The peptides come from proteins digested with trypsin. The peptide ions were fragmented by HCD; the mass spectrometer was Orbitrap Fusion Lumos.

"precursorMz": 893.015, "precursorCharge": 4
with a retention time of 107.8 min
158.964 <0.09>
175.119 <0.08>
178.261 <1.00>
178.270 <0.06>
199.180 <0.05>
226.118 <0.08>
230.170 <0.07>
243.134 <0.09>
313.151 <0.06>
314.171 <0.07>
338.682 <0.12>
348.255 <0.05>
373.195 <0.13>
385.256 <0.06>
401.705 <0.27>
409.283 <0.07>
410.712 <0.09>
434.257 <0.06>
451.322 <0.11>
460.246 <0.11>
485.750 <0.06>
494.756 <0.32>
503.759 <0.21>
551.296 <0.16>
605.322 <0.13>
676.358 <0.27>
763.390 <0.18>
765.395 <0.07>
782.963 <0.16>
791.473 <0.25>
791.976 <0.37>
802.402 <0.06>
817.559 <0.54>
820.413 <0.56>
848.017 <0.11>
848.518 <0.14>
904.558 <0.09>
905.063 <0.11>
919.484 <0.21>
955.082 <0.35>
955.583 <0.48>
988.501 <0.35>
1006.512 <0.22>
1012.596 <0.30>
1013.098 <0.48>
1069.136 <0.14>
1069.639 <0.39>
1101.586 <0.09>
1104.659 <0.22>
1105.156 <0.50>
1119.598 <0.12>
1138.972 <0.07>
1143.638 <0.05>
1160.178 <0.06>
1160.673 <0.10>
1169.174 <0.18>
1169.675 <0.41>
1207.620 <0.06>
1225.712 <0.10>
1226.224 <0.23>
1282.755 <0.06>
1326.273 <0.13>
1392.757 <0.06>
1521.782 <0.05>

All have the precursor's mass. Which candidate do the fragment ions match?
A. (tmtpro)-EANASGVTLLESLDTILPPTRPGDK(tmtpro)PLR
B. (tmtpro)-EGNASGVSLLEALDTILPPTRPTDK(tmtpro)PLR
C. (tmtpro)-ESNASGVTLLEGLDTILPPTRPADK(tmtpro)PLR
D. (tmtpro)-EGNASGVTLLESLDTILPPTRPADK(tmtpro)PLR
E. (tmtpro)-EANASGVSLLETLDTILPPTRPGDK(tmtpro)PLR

B, that is, (tmtpro)-EGNASGVSLLEALDTILPPTRPTDK(tmtpro)PLR.

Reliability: almost certain
Assignments:
| m/z | ion |
|---|---|
| 175.119 | y1+ |
| 385.256 | y3+ |
| 817.559 | y4+ |
| 409.283 | y4++ |
| 791.473 | y11++ |
| 848.017 | y12++ |
| 904.558 | y13++ |
| 955.082 | y14++ |
| 1012.596 | y15++ |
| 1069.136 | y16++ |
| 1104.659 | y17++ |
| 1169.174 | y18++ |
| 1225.712 | y19++ |
| 434.257 | b1+ |
| 605.322 | b3+ |
| 676.358 | b4+ |
| 763.390 | b5+ |
| 820.413 | b6+ |
| 919.484 | b7+ |
| 1006.512 | b8+ |
| 1119.598 | b9+ |
| 782.963 | y11-NH3++ |
| 1160.178 | y18-H2O++ |
| 1160.673 | y18-NH3++ |
| 802.402 | b6-H2O+ |
| 988.501 | b8-H2O+ |
| 1101.586 | b9-H2O+ |
| 243.134 | int. LE |
| 314.171 | int. LEA |
| 791.976 | y11++ iso1 |
| 848.518 | y12++ iso1 |
| 905.063 | y13++ iso1 |
| 955.583 | y14++ iso1 |
| 1013.098 | y15++ iso1 |
| 1105.156 | y17++ iso1 |
| 1169.675 | y18++ iso1 |
| 1226.224 | y19++ iso1 |